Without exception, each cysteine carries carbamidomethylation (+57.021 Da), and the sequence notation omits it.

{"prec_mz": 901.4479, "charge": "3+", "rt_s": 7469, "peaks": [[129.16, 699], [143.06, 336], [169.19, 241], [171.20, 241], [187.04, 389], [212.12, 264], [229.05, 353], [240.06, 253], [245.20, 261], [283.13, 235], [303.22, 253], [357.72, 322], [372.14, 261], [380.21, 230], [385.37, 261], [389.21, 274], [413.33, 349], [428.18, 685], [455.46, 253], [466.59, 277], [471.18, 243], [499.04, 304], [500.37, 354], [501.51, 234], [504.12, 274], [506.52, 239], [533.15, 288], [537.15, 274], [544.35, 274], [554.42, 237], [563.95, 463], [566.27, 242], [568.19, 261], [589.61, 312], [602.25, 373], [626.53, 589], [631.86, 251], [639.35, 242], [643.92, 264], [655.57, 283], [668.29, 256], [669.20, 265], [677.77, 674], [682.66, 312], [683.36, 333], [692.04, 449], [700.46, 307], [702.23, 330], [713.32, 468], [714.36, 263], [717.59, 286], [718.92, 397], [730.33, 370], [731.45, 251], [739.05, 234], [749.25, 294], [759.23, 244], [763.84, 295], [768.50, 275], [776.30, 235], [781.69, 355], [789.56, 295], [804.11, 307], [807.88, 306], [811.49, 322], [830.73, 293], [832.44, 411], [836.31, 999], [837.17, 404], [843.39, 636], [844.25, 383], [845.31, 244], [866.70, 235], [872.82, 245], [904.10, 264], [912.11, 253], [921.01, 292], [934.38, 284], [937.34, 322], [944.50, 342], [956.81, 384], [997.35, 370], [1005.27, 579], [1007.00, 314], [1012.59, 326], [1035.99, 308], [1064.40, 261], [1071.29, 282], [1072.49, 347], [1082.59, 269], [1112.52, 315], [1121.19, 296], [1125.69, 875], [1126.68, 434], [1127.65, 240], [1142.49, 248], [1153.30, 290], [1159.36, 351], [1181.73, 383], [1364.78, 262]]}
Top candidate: KQDTEQIIDAAS[+79.9663]VLS[+79.9663]TESPLLRK - very low; alternatively KQDTEQIIDAAS[+79.9663]VLSTES[+79.9663]PLLRK - very low; alternatively KQDTEQIIDAAS[+79.9663]VLST[+79.9663]ESPLLRK - very low
The doubt is over which residue is modified.
From protein: Protein BNI4 (BNI4, P53858); Location: 383-405
Assigned peaks, taking the likeliest candidate: {"y2": 303.22, "y5": 626.53, "y6": 713.32, "b3": 372.14, "b5": 602.25, "b6": 730.33, "b7": 843.39, "b10": 1142.49, "y9-H3PO4": 1012.59, "y10-H3PO4": 1125.69, "b2-NH3": 240.06, "a2": 229.05, "b2^2 or y1-H2O": 129.16, "y6 isotope": 714.36, "b7 isotope": 844.25, "y10-H3PO4 isotope": 1126.68}

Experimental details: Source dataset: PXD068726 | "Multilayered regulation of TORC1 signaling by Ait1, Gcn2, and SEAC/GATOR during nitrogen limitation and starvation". Sample origin: Saccharomyces cerevisiae. Enzyme: trypsin. The instrument was Orbitrap Fusion Lumos. Fragments were measured at unit resolution, so match them within 0.5 m/z.